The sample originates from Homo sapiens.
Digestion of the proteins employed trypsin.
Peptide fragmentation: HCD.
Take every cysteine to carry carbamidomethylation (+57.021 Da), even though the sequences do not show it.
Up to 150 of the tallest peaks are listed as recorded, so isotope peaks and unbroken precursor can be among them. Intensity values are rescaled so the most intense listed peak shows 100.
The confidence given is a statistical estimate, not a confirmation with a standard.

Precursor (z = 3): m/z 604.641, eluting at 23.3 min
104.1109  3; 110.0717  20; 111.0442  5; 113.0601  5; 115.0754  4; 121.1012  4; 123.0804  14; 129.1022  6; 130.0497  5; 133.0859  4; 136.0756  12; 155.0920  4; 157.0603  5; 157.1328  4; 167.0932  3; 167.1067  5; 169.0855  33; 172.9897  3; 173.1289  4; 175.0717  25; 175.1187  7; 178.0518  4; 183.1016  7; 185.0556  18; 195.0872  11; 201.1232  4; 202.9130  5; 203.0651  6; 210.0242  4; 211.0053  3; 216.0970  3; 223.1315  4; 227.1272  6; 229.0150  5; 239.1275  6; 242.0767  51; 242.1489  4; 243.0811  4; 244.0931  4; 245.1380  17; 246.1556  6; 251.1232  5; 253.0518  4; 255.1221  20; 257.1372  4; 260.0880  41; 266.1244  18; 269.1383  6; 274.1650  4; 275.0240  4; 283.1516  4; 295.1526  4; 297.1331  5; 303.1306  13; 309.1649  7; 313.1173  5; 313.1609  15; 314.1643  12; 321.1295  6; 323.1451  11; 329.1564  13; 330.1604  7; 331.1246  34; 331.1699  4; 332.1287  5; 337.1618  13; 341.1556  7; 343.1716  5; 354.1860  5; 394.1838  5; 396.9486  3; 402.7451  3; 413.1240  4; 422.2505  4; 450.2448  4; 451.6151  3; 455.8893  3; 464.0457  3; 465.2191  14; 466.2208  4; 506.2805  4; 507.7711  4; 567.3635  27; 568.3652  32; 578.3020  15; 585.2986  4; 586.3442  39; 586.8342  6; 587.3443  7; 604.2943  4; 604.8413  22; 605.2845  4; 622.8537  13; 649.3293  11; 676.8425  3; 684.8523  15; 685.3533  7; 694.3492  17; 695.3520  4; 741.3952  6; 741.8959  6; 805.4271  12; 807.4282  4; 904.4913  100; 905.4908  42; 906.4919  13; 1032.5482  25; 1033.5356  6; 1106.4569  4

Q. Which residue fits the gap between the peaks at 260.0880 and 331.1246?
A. Subtraction gives 71.0366, which matches the residue mass of alanine (A) (71.0371).

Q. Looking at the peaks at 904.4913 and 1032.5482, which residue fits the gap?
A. The step is 128.0569; glutamine (Q) has residue mass 128.0586 and matches it.

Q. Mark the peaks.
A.
904.4913	y8
242.0767	b3-H2O
905.4908	y8 13C
260.0880	b3
331.1246	b4
175.0717	a2
1032.5482	y9
110.0717	imm. H
266.1244	internal HQ
185.0556	b2-H2O
694.3492	y6
684.8523	y13²⁺
906.4919	y8 13C2
337.1618	internal AAGH
303.1306	a4
805.4271	y16²⁺
323.1451	internal GHQ
649.3293	y12²⁺
195.0872	internal GH
175.1187	y1
685.3533	y13²⁺ 13C
741.8959	y14²⁺ 13C
741.3952	y14²⁺
203.0651	b2
313.1173	b4-H2O
394.1838	internal AGHQ
332.1287	b4 13C
173.1289	internal LS-CO
585.2986	y10²⁺
695.3520	y6 13C
242.1489	internal GAI
506.2805	y4
243.0811	b3-H2O 13C
507.7711	y9-H2O²⁺
807.4282	y7
201.1232	internal LS
167.0932	internal GH-CO
216.0970	internal SGA

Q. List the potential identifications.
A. DSGAIAAGHQPLSTMTVR
Conf.: confident

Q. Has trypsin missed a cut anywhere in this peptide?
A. None.